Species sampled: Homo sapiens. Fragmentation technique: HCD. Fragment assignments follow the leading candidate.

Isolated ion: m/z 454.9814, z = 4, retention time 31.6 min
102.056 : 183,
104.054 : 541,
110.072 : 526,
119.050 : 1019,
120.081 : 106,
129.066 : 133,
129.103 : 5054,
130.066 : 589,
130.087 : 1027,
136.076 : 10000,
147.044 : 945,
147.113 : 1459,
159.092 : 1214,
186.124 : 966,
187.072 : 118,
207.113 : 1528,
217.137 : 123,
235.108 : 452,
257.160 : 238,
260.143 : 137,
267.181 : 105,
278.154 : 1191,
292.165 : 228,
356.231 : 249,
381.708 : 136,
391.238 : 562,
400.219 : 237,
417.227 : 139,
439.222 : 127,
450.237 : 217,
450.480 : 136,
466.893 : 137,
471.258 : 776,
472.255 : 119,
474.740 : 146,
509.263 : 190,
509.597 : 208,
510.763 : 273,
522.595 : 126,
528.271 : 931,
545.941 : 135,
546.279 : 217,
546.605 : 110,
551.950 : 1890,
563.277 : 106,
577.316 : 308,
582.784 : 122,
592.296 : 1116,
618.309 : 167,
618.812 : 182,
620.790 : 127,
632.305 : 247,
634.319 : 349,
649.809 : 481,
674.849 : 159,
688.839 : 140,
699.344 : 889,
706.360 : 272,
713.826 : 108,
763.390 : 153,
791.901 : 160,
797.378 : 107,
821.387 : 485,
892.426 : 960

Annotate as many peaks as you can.
147.113 [y1] | 278.154 [y2] | 391.238 [y3] | 577.316 [y4] | 706.360 [y5] | 821.387 [y6] | 892.426 [y7] | 510.763 [y8^2] | 592.296 [y9^2] | 649.809 [y10^2] | 699.344 [y11^2] | 763.390 [y12^2] | 509.263 [y12^3] | 791.901 [y13^2] | 528.271 [y13^3] | 551.950 [y14^3] | 235.108 [b2] | 634.319 [b6] | 797.378 [b7] | 129.103 [y1-H2O] | 130.087 [y1-NH3] | 260.143 [y2-H2O] | 207.113 [a2] | 450.480 [precursor-H2O^4] | 129.066 [int(AG)] | 186.124 [int(GK)] | 187.072 [int(AD)] | 257.160 [int(AGK)] | 292.165 [int(YK)] | 356.231 [int(AGKV)] | 400.219 [int(GKVD)] | 102.056 [E immonium] | 104.054 [M immonium] | 136.076 [Y immonium] | 159.092 [W immonium] | 509.597 [y12^3+i]

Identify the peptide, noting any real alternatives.
YAGKVDYKADEWLMK (secure)

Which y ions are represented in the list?
y1, y2, y3, y4, y5, y6, y7, y8, y9, y10, y11, y12, y13 and y14.